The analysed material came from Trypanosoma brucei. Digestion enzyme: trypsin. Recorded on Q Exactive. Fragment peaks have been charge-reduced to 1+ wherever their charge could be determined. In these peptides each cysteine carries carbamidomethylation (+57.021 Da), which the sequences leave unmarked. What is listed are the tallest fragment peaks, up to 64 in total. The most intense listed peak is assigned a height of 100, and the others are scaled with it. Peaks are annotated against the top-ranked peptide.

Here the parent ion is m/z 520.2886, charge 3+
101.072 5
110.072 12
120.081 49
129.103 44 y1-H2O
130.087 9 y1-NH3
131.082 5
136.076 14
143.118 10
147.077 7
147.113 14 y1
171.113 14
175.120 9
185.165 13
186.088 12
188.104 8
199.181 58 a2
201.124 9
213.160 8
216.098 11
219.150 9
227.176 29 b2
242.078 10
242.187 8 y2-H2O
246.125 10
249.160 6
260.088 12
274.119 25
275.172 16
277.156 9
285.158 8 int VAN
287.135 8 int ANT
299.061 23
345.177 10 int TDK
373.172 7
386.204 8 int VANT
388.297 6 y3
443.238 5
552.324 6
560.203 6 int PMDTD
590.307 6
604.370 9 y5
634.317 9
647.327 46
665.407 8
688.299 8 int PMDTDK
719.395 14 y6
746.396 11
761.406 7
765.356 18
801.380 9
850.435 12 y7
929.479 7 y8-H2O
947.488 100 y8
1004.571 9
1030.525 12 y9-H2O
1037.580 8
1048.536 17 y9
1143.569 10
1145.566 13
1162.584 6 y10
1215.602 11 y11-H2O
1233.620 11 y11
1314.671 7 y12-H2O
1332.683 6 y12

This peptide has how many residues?
It has 14 residues.

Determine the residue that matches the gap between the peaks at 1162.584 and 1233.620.
The match is alanine (A): gap 71.036, residue mass 71.037.

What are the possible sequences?
ILVANTPMDTDKIK
Confidence: firm, 99%

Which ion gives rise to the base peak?
m/z 947.488 represents y8, namely the last 8 residues (PMDTDKIK), charge 1+.